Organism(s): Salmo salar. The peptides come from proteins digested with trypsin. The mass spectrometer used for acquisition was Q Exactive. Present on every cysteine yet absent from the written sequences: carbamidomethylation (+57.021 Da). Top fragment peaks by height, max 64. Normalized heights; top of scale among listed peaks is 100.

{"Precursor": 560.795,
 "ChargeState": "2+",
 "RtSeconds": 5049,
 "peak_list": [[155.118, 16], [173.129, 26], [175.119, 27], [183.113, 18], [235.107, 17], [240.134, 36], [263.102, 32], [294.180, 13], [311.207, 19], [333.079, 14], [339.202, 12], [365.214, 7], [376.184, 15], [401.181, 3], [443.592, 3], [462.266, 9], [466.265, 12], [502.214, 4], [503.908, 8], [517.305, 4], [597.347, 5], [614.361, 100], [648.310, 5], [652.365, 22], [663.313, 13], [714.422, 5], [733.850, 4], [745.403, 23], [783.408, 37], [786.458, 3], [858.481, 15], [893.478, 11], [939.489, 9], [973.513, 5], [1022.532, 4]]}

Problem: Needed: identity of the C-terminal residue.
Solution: R, arginine.

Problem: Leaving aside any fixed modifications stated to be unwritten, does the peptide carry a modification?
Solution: No, there is none to report.

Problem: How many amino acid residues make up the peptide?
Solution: 9 residues long.

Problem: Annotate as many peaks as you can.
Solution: 175.119 [y1], 517.305 [y4], 614.361 [y5], 745.403 [y6], 858.481 [y7], 973.513 [y8], 263.102 [b2], 376.184 [b3], 235.107 [a2]

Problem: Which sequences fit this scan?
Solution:
1. FDLMPTQIR (confidence 99%)

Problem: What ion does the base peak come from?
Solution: Assignment for m/z 614.361: y5, i.e. the last 5 residues (PTQIR), charge 1+.